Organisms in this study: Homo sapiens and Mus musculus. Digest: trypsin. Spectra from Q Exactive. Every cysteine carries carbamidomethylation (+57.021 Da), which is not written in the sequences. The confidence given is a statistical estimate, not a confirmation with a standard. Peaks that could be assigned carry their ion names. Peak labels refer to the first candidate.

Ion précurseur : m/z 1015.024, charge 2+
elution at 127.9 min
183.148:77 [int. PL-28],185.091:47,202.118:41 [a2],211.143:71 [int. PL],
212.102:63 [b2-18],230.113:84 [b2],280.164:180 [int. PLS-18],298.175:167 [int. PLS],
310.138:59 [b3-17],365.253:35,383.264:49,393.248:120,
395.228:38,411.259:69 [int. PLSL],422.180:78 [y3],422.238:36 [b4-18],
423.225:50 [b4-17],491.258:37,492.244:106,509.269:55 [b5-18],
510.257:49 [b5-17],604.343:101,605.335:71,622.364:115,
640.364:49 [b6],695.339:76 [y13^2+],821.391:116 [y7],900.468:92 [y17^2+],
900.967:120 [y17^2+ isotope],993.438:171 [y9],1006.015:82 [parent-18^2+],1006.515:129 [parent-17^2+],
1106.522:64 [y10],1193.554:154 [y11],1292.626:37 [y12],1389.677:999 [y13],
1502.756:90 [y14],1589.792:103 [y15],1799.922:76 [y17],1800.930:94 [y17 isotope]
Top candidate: QTPLSLPVSLGDQASISCR, 0.99
Elemental formula: C85H145N25O30S
Matched intensity: 83%
Bond coverage: 10 of 18
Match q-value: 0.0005
Precursor neutral mass: 2028.033 Da
Specificity: one end was not made by the enzyme
Stretches of unproven order: Q1-T2, P3-L4, G11-D12, Q13-I16, S17-R19